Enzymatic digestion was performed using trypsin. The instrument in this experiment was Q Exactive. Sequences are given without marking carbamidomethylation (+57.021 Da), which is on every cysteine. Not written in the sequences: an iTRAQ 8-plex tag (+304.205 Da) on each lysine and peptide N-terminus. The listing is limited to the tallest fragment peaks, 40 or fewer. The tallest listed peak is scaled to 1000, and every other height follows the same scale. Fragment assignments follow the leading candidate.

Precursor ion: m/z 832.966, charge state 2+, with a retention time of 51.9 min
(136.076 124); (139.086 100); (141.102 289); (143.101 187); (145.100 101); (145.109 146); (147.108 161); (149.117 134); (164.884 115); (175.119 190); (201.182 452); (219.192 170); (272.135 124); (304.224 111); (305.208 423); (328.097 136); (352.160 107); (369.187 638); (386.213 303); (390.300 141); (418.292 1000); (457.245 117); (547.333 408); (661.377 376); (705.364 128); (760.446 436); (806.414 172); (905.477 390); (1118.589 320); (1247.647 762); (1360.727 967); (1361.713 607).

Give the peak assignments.
| m/z | ion |
|---|---|
| 418.292 | b(1) |
| 1247.647 | y(11) |
| 369.187 | y(3)-NH3 |
| 760.446 | b(4) |
| 547.333 | b(2) |
| 905.477 | y(8) |
| 661.377 | b(3) |
| 1118.589 | y(10) |
| 386.213 | y(3) |
| 175.119 | y(1) |
| 806.414 | y(7) |
| 390.300 | a(1) |
| 705.364 | y(6) |
| 272.135 | y(2)-NH3 |
| 457.245 | y(4) |

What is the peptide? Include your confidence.
#1 IENVVTTFAPNR [firm]